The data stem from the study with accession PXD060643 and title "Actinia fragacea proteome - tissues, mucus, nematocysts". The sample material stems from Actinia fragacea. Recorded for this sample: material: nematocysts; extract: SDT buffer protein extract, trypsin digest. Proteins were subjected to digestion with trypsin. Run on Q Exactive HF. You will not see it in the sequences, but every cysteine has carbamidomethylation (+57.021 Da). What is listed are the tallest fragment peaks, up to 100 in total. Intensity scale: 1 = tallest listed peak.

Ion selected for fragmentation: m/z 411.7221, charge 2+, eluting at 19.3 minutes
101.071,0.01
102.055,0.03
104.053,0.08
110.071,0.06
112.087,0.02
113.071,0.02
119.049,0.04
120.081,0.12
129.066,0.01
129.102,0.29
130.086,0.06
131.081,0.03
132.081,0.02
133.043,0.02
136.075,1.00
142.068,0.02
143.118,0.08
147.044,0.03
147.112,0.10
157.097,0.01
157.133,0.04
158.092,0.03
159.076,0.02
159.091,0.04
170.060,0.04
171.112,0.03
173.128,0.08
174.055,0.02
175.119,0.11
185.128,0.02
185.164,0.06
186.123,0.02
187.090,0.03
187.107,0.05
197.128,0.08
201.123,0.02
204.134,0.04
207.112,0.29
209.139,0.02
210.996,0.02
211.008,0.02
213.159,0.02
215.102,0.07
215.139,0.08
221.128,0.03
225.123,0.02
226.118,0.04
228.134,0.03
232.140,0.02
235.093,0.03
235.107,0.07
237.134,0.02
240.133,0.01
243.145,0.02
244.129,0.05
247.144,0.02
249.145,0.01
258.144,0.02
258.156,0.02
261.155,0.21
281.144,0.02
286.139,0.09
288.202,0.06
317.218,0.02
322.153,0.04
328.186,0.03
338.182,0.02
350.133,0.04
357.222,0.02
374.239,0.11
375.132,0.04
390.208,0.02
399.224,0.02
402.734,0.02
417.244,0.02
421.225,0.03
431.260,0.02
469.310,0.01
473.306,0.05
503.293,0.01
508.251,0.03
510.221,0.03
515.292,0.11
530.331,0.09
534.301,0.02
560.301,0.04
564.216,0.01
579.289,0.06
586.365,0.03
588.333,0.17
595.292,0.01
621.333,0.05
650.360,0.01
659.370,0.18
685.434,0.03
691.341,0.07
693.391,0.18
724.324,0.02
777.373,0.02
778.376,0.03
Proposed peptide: YADVINK (prob. 0.99)
Precursor mass error: +1.6 ppm
Explained intensity: 52%
Backbone bonds with an ion: 6 of 6
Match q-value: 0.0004
From protein: Coadhesin-like (LOC116295811, A0A6P8I3W4)
Position in protein: 353-359
Neutral mass: 821.430 Da
Residues the ladder does not order: none
Interpreted peaks:
| m/z | ion |
|---|---|
| 136.075 | imm Y |
| 207.112 | a2+ |
| 129.102 | y1-H2O+ |
| 261.155 | y2+ |
| 659.370 | y6+ |
| 588.333 | y5+ |
| 374.239 | y3+ |
| 147.112 | y1+ |
| 286.139 | int. ADV |
| 235.107 | b2+ |
| 215.102 | int. DV |
| 130.086 | y1-NH3+ |
| 185.164 | int. VI-CO |
| 473.306 | y4+ |
| 187.107 | int. DV-CO |
| 244.129 | y2-NH3+ |
| 350.133 | b3+ |
| 228.134 | int. IN |
| 328.186 | int. DVI |
| 243.145 | y2-H2O+ |
| 399.224 | int. ADVI |
| 213.159 | int. VI |